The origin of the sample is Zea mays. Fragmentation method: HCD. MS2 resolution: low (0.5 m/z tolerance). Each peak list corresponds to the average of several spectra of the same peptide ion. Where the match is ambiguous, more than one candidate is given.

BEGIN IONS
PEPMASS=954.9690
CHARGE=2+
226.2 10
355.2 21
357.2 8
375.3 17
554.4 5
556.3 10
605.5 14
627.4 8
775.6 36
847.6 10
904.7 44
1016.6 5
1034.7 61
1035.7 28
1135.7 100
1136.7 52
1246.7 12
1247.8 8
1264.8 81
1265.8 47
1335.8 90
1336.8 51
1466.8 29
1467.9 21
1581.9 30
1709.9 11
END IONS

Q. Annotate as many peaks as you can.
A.
y(5) 605.5
y(7) +LG 775.6
y(10) +MGA 1034.7
y(11) +T 1135.7
y(12) +E 1264.8
y(13) +A 1335.8
y(14) +M 1466.8
y(15) +D 1581.9
y(16) +Q 1709.9
y(10)-H2O 1016.6
y(12)-H2O 1246.7
b(5)-H2O 556.3
b(6)-H2O 627.4
a(8) 847.6
y(10) iso1 1035.7
y(11) iso1 1136.7
y(12) iso1 1265.8
y(13) iso1 1336.8
y(14) iso1 1467.9

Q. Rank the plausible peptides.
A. AQQDMAETMGALGLAFVR
Chance of being right: 99%
Also possible: none

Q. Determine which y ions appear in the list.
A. y5, y7, y10, y11, y12, y13, y14, y15 and y16.

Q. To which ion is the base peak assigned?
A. m/z 1135.7, ion y(11), the last 11 residues (TMGALGLAFVR), charge 1+.

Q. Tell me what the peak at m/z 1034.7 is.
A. m/z 1034.7 is y(10): the last 10 residues (MGALGLAFVR), charge 1+.